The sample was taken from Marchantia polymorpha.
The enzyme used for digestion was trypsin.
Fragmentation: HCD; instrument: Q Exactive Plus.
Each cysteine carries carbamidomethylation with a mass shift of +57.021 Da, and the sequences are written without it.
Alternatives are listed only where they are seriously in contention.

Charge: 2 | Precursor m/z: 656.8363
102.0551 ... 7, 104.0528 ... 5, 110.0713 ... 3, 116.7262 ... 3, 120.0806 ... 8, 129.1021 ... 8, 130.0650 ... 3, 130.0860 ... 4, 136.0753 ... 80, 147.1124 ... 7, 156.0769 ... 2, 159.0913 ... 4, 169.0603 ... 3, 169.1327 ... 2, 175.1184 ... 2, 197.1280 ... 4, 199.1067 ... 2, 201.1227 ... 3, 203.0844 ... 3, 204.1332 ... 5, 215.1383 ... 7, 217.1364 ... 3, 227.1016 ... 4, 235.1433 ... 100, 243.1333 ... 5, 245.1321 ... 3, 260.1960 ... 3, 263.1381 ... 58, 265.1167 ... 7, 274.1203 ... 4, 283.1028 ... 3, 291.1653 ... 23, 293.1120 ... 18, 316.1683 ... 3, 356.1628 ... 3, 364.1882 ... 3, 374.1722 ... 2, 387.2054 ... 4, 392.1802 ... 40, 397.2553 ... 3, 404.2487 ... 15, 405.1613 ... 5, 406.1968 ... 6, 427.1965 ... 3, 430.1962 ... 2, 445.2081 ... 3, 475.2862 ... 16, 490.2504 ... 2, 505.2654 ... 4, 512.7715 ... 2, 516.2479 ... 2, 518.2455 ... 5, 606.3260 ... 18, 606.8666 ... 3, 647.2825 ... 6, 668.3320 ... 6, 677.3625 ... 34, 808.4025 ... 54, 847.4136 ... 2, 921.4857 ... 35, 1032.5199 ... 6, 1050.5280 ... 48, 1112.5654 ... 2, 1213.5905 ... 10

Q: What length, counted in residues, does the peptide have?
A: Length: 12 residues.

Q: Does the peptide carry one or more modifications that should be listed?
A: No, none.

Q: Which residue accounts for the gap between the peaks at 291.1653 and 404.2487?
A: The gap amounts to 113.0834; the matching residue is leucine or isoleucine (L/I) at residue mass 113.0841.

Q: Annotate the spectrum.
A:
imm E	102.0551
imm M	104.0528
y1-H2O	129.1021
y1-NH3	130.0860
imm Y	136.0753
y1	147.1124
int(LS)	201.1227
int(MA)	203.0844
y2	204.1332
int(EI-CO)	215.1383
int(IM-CO)	217.1364
a2	235.1433
int(EI)	243.1333
int(IM)	245.1321
b2	263.1381
int(YE-CO)	265.1167
int(AMA)	274.1203
y3	291.1653
int(YE)	293.1120
int(IMA)	316.1683
a3	364.1882
b3-H2O	374.1722
int(AMAL)	387.2054
b3	392.1802
y4	404.2487
int(MAMA)	405.1613
int(YEI)	406.1968
int(EIMA)	445.2081
y5	475.2862
b4	505.2654
y6	606.3260
y7	677.3625
y8	808.4025
y9	921.4857
y10-H2O	1032.5199
y10	1050.5280
y11	1213.5905

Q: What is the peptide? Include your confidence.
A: VYEIMAMALSGK
Confidence: confident, 99%
Not ruled out: none in contention

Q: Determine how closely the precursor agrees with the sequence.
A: Since the calculated m/z is 656.8356, the error works out to +1.0 ppm.

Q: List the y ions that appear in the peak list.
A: y1, y2, y3, y4, y5, y6, y7, y8, y9, y10 and y11.

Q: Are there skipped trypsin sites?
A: There are none.